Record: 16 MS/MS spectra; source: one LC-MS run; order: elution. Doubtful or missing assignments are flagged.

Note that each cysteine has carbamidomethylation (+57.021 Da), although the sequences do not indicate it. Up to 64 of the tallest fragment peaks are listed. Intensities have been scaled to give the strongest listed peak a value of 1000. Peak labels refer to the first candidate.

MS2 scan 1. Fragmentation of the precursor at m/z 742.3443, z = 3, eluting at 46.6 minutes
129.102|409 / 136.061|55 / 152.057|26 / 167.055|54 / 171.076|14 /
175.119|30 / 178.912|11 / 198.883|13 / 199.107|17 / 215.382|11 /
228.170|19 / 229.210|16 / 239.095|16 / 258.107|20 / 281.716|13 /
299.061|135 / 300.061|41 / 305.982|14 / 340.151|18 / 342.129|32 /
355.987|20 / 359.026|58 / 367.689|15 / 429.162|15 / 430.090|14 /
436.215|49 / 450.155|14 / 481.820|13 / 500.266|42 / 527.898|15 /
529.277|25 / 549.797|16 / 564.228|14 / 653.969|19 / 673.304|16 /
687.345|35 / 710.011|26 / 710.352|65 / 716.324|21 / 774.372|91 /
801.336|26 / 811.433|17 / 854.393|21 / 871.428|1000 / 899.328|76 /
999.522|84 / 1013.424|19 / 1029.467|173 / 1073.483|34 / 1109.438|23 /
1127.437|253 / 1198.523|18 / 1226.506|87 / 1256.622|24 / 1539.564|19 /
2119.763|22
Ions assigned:
175.119,y1 +R
529.277,y4 +PQE
687.345,y6 +AS
774.372,y7 +S
871.428,y8 +P
436.215,y8^2
999.522,y9 +K
500.266,y9^2
549.797,y10^2 +V
899.328,b8
1127.437,b10 +LD
564.228,b10^2
1226.506,b11 +V
854.393,y8-NH3
450.155,b4-H2O
1029.467,b10-H3PO4
1109.438,b10-H2O
1256.622,b12-H3PO4
228.170,internal VK
258.107,internal QE
Proposed sequence: S[+79.9663]RSGSSQELDVKPSASPQER
Probability correct: 0.35
Close rivals: SRSGS[+79.9663]SQELDVKPSASPQER, 0.20; SRS[+79.9663]GSSQELDVKPSASPQER, 0.20; SRSGSS[+79.9663]QELDVKPSASPQER, 0.15
The fragments leave the site open.

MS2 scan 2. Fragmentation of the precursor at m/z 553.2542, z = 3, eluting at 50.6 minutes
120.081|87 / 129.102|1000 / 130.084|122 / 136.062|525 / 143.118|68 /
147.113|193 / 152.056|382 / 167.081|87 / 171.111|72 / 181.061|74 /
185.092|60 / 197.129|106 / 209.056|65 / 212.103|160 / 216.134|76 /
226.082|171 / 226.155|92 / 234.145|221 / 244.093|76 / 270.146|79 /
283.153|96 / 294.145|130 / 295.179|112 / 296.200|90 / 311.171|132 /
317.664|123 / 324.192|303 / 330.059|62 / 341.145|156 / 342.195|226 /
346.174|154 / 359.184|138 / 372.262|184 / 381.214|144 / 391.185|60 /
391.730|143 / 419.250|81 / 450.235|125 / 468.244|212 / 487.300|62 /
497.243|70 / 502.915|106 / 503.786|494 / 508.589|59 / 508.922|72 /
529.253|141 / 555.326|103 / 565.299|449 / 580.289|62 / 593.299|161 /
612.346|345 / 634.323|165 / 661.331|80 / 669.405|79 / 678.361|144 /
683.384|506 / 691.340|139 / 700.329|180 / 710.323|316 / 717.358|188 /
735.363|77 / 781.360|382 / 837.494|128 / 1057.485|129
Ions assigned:
147.113,y1 +K
234.145,y2 +S
381.214,y3 +F
468.244,y4 +S
565.299,y5 +P
283.153,y5^2
244.093,b2 +EN
129.102,y1-H2O
130.084,y1-NH3
216.134,y2-H2O
450.235,y4-H2O
634.323,y6-H3PO4
317.664,y6-H3PO4^2
735.363,y7-H3PO4
226.082,b2-H2O
678.361,b6-H2O
341.145,internal PNE
120.081,imm. F
Proposed sequence: ENIKPNETS[+79.9663]PSFSK
Probability correct: 0.98
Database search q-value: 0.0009
Order not shown by the fragments: E1-N2, I3-S9

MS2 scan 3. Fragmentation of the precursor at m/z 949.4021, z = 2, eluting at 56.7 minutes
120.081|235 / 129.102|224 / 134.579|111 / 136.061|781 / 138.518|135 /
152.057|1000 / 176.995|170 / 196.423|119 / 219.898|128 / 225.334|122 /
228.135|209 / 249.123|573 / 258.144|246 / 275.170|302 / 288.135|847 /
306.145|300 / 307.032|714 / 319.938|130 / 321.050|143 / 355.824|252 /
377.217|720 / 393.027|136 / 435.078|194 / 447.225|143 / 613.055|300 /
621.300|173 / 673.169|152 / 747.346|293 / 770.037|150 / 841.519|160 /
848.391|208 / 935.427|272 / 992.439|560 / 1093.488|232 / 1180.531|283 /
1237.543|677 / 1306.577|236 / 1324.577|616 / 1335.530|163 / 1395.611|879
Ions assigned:
275.170,y3 +GAK
621.300,y6 +CSV
1335.530,y14
249.123,b2 +FT
306.145,b3 +G
129.102,y1-H2O
258.144,y3-NH3
747.346,y8-H3PO4
848.391,y9-H3PO4
935.427,y10-H3PO4
992.439,y11-H3PO4
1093.488,y12-H3PO4
1180.531,y13-H3PO4
1237.543,y14-H3PO4
1324.577,y15-H3PO4
1395.611,y16-H3PO4
288.135,b3-H2O
228.135,internal GVA
120.081,imm. F
Proposed sequence: FTGVASGSTGSTGS[+79.9663]CSVGAK
Probability correct: 0.85
Close rivals: FTGVASGSTGSTGSCS[+79.9663]VGAK, 0.05; FTGVASGSTGST[+79.9663]GSCSVGAK, 0.05
The fragments leave the site open.
Order not shown by the fragments: F1-T2, V4-S6, G7-S14, C15-V17, G18-K20

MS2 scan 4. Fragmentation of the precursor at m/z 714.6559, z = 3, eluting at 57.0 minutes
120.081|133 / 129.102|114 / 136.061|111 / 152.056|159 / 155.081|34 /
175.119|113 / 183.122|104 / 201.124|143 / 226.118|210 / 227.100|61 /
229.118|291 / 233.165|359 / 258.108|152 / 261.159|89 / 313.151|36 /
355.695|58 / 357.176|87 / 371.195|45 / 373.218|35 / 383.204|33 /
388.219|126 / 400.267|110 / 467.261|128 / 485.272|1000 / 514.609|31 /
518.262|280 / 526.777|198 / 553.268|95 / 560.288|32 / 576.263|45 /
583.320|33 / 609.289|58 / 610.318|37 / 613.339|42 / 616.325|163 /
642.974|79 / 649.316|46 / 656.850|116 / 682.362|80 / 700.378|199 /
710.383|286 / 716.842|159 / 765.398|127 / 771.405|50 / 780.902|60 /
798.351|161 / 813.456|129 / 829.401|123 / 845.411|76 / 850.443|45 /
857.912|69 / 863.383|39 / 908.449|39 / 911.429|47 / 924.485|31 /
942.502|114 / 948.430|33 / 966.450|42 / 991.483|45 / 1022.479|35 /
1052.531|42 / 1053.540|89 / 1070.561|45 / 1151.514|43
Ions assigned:
388.219,y4
485.272,y5 +P
710.383,y7 +PQ
355.695,y7^2
229.118,b2 +LD
129.102,y1-H2O
371.195,y4-NH3
467.261,y5-H2O
716.842,y14-H3PO4^2
829.401,y16-H3PO4^2
857.912,y17-H3PO4^2
201.124,a2
313.151,internal PQS
Proposed sequence: LDTGPQSLSGKS[+79.9663]T[+79.9663]PQPPSGK
Probability correct: 0.20
Close rivals: LDTGPQS[+79.9663]LSGKST[+79.9663]PQPPSGK, 0.20; LDTGPQSLS[+79.9663]GKST[+79.9663]PQPPSGK, 0.15; LDTGPQS[+79.9663]LSGKS[+79.9663]TPQPPSGK, 0.10
The fragments leave the site open.

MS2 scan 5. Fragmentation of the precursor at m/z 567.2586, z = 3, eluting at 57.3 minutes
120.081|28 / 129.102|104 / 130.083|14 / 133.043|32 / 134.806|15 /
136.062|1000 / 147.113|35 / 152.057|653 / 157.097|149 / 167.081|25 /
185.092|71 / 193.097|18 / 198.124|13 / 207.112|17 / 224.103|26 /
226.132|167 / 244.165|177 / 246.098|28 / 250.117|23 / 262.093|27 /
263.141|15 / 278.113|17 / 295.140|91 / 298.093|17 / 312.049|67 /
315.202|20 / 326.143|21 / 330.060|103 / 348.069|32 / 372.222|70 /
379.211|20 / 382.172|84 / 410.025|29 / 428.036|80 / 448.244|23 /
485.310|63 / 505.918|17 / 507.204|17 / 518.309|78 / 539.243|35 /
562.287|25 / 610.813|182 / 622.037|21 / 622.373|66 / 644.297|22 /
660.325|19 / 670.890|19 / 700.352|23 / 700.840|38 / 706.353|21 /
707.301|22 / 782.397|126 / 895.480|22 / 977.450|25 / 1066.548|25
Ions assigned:
147.113,y1 +K
244.165,y2 +P
315.202,y3 +A
372.222,y4 +G
485.310,y5 +L
622.373,y6 +H
782.397,y7 +C
895.480,y8 +I
448.244,y8^2
1066.548,y10 +GN
562.287,y11^2 +G
610.813,y12^2 +P
185.092,b2 +SP
129.102,y1-H2O
167.081,b2-H2O
295.140,b3-H2O
382.172,b4-H3PO4
644.297,b13-H3PO4^2
157.097,a2
326.143,internal PGGN
379.211,internal HLGA
133.043,imm. C(cam)
Proposed sequence: SPQS[+79.9663]PGGNICHLGAPK
Probability correct: 0.55
Close rivals: S[+79.9663]PQSPGGNICHLGAPK, 0.40
The fragments leave the site open.

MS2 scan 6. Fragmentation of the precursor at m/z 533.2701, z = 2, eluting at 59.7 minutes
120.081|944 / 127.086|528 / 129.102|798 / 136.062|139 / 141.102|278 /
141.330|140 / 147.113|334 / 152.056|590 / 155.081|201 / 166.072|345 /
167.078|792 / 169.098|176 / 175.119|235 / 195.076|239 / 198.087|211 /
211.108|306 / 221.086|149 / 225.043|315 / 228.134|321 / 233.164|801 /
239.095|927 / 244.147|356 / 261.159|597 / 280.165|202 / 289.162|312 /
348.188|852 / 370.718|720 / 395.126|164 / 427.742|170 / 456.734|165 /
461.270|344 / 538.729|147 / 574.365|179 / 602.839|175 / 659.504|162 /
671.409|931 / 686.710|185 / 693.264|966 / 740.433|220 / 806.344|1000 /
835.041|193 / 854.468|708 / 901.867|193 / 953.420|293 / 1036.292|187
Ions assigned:
147.113,y1 +K
261.159,y2 +N
348.188,y3 +S
461.270,y4 +L
574.365,y5 +L
671.409,y6 +P
228.134,b2 +LN
395.126,b3 +S[+79.9663]
129.102,y1-H2O
740.433,y7-H3PO4
370.718,y7-H3PO4^2
854.468,y8-H3PO4
427.742,y8-H3PO4^2
211.108,b2-NH3
Proposed sequence: LNS[+79.9663]PLLSNK
Probability correct: 0.99
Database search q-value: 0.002
Order not shown by the fragments: L1-N2

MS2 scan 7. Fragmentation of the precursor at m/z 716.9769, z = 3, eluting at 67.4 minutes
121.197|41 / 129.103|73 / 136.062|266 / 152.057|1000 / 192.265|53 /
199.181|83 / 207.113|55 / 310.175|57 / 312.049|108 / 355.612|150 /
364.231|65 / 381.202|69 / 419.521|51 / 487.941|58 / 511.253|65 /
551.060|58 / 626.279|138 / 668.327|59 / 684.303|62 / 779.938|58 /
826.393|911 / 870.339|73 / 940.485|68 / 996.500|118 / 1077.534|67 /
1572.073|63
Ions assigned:
310.175,y2 +YK
511.253,y4 +NS
626.279,y5 +D
826.393,y7 +SL
996.500,y9 +GI
364.231,b3 +IIH
129.103,y1-H2O
199.181,a2
Proposed sequence: IIHGSES[+79.9663]M[+15.9949]DSGISLDNSYK
Probability correct: 0.35
Close rivals: IIHGS[+79.9663]ESM[+15.9949]DSGISLDNSYK, 0.35; IIHGSESM[+15.9949]DS[+79.9663]GISLDNSYK, 0.20
The fragments leave the site open.

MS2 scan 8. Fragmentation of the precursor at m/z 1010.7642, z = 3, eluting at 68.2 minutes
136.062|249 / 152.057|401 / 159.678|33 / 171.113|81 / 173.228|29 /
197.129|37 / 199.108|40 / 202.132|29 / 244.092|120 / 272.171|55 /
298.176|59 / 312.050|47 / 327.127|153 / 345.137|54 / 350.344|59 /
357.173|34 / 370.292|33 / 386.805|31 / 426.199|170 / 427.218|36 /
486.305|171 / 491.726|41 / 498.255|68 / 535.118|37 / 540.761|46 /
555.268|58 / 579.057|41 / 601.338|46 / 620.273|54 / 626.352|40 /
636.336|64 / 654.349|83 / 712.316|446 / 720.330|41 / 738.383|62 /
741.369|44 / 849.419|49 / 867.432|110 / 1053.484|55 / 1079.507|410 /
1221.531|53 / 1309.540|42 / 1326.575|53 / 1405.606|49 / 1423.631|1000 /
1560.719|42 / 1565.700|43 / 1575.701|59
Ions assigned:
272.171,y2 +PR
486.305,y4 +TL
601.338,y5 +D
738.383,y6 +H
867.432,y7 +E
491.726,y8^2 +D
1079.507,y9 +P
620.273,y10^2 +C
1326.575,y11 +S
1423.631,y12 +P
712.316,y12^2
1565.700,y14 +AA
199.108,b2 +TP
298.176,b3 +V
427.218,b4 +E
498.255,b5 +A
555.268,b6 +G
654.349,b7 +V
741.369,b8 +S
849.419,y7-H2O
1221.531,y10-H2O
1309.540,y11-NH3
1405.606,y12-H2O
636.336,b7-H2O
1053.484,b11-H3PO4
171.113,a2
626.352,a7
197.129,internal PV
244.092,internal EN
Proposed sequence: TPVEAGVSQS[+79.9663]DAENAAPSCPDEHDTLPR
Probability correct: 0.75
Close rivals: TPVEAGVS[+79.9663]QSDAENAAPSCPDEHDTLPR, 0.20
The fragments leave the site open.

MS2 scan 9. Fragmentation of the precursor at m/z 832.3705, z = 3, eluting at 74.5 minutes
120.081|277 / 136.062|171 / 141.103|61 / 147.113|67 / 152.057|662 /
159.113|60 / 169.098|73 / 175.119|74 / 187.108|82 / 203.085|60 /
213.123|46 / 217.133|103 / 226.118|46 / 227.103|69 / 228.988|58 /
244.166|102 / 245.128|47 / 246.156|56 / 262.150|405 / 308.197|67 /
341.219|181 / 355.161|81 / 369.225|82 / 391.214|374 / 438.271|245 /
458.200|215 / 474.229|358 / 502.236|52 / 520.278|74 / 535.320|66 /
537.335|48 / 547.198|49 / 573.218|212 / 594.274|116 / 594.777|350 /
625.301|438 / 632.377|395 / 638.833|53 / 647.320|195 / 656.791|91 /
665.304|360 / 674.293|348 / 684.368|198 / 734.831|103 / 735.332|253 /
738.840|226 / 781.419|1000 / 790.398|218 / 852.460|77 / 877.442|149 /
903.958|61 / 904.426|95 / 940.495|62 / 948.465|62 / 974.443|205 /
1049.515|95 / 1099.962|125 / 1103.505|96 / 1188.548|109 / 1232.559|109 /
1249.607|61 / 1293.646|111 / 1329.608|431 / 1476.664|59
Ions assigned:
175.119,y1 +R
262.150,y2 +S
474.229,y4 +PD
684.368,y6 +PI
781.419,y7 +P
391.214,y7^2
852.460,y8 +A
903.958,y19^2
245.128,y2-NH3
1293.646,y13-NH3
647.320,y13-NH3^2
308.197,internal PPI
520.278,internal PPIPD
Proposed sequence: S[+79.9663]RS[+79.9663]PTPPSSAGLGSNSAPPIPDSR
Probability correct: 0.20
Close rivals: SRS[+79.9663]PT[+79.9663]PPSSAGLGSNSAPPIPDSR, 0.20; S[+79.9663]RSPT[+79.9663]PPSSAGLGSNSAPPIPDSR, 0.15
The fragments leave the site open.

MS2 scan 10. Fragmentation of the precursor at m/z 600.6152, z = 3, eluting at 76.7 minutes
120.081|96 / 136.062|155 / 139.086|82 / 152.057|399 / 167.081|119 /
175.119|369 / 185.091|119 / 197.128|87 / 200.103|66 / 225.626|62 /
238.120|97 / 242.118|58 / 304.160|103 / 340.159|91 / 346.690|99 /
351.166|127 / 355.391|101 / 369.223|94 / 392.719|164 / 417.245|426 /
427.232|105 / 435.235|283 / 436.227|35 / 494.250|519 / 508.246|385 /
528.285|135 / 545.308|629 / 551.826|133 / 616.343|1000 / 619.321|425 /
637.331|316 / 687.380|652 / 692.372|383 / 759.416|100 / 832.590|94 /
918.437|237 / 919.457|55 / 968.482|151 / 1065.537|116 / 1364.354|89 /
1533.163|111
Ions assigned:
175.119,y1 +R
304.160,y2 +E
417.245,y3 +L
545.308,y4 +Q
616.343,y5 +A
687.380,y6 +A
392.719,y7^2 +P
185.091,b2 +[+42.0106]-AA
435.235,b4 +LH
637.331,b6 +TT
528.285,y4-NH3
427.232,y8-H3PO4^2
968.482,y9-H3PO4
1065.537,y10-H3PO4
167.081,b2-H2O
619.321,b6-H2O
918.437,b9-H3PO4
508.246,b10-H3PO4^2
200.103,internal AQ
340.159,internal HTT
Proposed sequence: [+42.0106]-AALHTTPDS[+79.9663]PAAQLER
Probability correct: 0.99
Order not shown by the fragments: A1-A2, L3-H4, P7-S9

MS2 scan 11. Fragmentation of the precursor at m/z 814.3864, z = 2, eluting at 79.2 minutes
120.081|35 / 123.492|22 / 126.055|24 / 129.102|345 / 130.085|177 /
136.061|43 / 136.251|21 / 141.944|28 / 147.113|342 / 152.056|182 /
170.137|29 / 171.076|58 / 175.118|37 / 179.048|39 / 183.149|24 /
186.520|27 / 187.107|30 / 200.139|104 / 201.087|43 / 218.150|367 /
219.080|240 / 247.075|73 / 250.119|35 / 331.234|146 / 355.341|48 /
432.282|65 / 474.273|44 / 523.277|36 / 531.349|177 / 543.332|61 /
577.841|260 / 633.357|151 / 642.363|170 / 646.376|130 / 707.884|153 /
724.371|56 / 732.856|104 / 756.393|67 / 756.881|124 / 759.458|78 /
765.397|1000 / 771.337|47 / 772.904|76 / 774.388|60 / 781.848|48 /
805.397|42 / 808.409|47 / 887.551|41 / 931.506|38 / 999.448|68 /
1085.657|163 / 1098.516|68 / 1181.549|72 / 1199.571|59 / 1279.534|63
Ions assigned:
147.113,y1 +K
218.150,y2 +A
331.234,y3 +L
432.282,y4 +T
531.349,y5 +V
646.376,y6 +D
759.458,y7 +L
887.551,y8 +K
1085.657,y10 +PT
543.332,y10^2
247.075,b2 +DM
129.102,y1-H2O
130.085,y1-NH3
200.139,y2-H2O
577.841,y11-H3PO4^2
642.363,y12-H3PO4^2
707.884,y13-H3PO4^2
771.337,b7-H3PO4
999.448,b9-H3PO4
1098.516,b10-H3PO4
1199.571,b11-H3PO4
1279.534,b11-H2O
219.080,a2
765.397,prec-H3PO4^2
Proposed sequence: DMES[+79.9663]PTKLDVTLAK
Probability correct: 0.99
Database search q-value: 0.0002
Order not shown by the fragments: D1-M2, E3-S4, P5-T6

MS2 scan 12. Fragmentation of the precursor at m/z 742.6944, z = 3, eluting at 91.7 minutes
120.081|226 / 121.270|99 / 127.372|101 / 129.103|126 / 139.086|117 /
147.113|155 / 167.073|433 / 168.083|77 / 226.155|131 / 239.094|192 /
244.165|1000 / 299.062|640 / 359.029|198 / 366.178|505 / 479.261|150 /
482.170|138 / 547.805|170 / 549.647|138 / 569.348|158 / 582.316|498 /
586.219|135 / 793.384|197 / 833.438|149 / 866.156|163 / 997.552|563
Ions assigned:
147.113,y1 +K
244.165,y2 +P
997.552,y9
547.805,y10^2 +P
366.178,b3 +IDH
479.261,b4 +L
129.103,y1-H2O
226.155,y2-H2O
582.316,y11-H3PO4^2
793.384,b8-H2O
Proposed sequence: IDHLSSSAPGS[+79.9663]PPDLLESVPK
Probability correct: 0.35
Close rivals: IDHLSSS[+79.9663]APGSPPDLLESVPK, 0.35; IDHLSS[+79.9663]SAPGSPPDLLESVPK, 0.15; IDHLS[+79.9663]SSAPGSPPDLLESVPK, 0.10
The fragments leave the site open.

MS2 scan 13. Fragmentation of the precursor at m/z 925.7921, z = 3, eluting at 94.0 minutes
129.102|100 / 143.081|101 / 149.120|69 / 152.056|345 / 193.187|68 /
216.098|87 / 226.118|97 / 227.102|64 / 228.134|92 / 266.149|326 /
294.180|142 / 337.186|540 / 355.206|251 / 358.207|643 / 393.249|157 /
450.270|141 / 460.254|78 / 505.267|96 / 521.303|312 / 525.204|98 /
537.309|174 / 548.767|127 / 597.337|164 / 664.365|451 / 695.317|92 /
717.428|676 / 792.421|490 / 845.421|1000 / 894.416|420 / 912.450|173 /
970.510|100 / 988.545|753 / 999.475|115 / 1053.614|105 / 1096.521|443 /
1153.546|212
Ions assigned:
358.207,y4
525.204,y5 +S[+79.9663]
695.317,y7 +GL
894.416,y19^2
143.081,b2 +AA
664.365,b7
792.421,b8 +Q
988.545,b10 +PV
129.102,y1-H2O
597.337,y7-H3PO4
912.450,y10-H3PO4
999.475,y11-H3PO4
1096.521,y12-H3PO4
548.767,y12-H3PO4^2
1153.546,y13-H3PO4
845.421,y19-H3PO4^2
226.118,internal QP
227.102,internal EP
228.134,internal VQ
266.149,internal PPA
294.180,internal PPV
337.186,internal PPAA
393.249,internal PPVV
450.270,internal PPAAL
521.303,internal PPVVQ
Proposed sequence: AAEPPVVQPVPPAALSGPSGEEGLS[+79.9663]PGGK
Probability correct: 0.90
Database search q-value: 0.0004
Order not shown by the fragments: E3-V7, P9-V10, P11-E22, G23-L24, P26-K29

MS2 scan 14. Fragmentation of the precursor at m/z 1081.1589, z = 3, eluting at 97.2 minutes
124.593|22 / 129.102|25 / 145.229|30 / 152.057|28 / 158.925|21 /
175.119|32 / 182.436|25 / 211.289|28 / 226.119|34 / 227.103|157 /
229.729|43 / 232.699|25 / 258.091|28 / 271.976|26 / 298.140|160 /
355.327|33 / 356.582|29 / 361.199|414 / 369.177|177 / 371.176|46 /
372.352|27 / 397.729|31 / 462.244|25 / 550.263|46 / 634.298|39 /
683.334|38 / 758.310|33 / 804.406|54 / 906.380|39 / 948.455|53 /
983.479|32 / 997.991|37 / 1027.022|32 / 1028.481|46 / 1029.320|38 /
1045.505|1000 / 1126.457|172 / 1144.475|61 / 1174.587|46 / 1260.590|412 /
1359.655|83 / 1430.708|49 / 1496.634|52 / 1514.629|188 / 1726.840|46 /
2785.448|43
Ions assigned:
175.119,y1 +R
361.199,y2 +W
634.298,y5 +ASD
804.406,y7 +AV
948.455,y9 +GS
1045.505,y10 +P
1260.590,y12 +SQ
1359.655,y13 +V
1430.708,y14 +A
1144.475,b11
1514.629,b14 +PCL
1028.481,y10-NH3
550.263,b6-H3PO4
1126.457,b11-H2O
1496.634,b14-H2O
226.119,internal PQ
227.103,internal PE
258.091,internal PC
298.140,internal PEA
369.177,internal PEAA
371.176,internal PCL
Proposed sequence: TPQPGS[+79.9663]PSPNTPCLPEAAVSQPGSAVASDWR
Probability correct: 0.35
Close rivals: T[+79.9663]PQPGSPSPNTPCLPEAAVSQPGSAVASDWR, 0.30; TPQPGSPS[+79.9663]PNTPCLPEAAVSQPGSAVASDWR, 0.20
The fragments leave the site open.

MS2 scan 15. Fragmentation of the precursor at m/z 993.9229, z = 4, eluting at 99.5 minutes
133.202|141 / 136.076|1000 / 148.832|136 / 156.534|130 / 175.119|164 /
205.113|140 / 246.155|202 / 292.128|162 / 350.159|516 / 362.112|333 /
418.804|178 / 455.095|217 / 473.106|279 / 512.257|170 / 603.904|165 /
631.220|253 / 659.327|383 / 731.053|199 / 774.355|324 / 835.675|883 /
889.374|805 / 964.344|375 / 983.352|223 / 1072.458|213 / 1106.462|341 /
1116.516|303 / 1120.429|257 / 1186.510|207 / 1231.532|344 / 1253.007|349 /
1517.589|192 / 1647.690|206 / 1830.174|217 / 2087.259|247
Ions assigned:
175.119,y1 +R
246.155,y2 +A
512.257,y4 +HE
659.327,y5 +F
774.355,y6 +D
889.374,y7 +D
1116.516,y9 +QV
1231.532,y10 +D
1106.462,y29^3
362.112,internal PPS[+79.9663]
136.076,imm. Y
Proposed sequence: AGPTLTDENGDDLGLPPS[+79.9663]PGDTSYYQDQVDDFHEAR
Probability correct: 0.60
Close rivals: AGPTLTDENGDDLGLPPSPGDTS[+79.9663]YYQDQVDDFHEAR, 0.15; AGPTLTDENGDDLGLPPSPGDT[+79.9663]SYYQDQVDDFHEAR, 0.05
The fragments leave the site open.

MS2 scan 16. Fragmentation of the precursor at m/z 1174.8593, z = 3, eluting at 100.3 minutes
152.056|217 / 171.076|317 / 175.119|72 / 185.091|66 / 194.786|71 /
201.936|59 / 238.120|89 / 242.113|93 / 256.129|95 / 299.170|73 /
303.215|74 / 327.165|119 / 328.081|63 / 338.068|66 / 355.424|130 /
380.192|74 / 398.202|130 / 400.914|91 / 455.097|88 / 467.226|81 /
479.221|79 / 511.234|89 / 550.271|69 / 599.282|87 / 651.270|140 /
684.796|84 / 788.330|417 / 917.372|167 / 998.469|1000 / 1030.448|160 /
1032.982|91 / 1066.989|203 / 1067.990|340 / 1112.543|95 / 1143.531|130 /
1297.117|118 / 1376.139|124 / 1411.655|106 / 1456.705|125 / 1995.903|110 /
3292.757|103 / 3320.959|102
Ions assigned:
175.119,y1 +R
651.270,y5
788.330,y6 +H
917.372,y7 +E
1030.448,y8 +L
1143.531,y9 +L
1456.705,y12 +ALE
998.469,y19^2
1032.982,y20-H3PO4^2
171.076,b2-H2O
242.113,b3-H2O
185.091,internal PS
238.120,internal APS-H2O
256.129,internal APS
327.165,internal APSA
380.192,internal LEH
398.202,internal PSAAA
Proposed sequence: STAPSAAASASASAAASS[+79.9663]PAGGGAEALELLEHCGVCR
Probability correct: 0.75

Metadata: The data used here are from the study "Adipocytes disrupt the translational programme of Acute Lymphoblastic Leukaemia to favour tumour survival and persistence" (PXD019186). Organism(s): Homo sapiens. The study asks how bone marrow adipocytes change the signalling of acute lymphoblastic leukaemia cells. Nalm-6 cells were co-cultured with 3T3-L1 adipocytes or pre-adipocytes for 24 or 72 h, then profiled by label-free phosphoproteomics. There were two biological replicates per condition, each injected twice. Recorded for this sample: strain: Nalm-6; material: leukaemia cells isolated from co-culture; health: acute lymphoblastic leukaemia; medium: RPMI 1640 with 10% FBS; extract: phosphopeptides (TiO2 enrichment). Cleaved with trypsin. Source instrument: Q Exactive.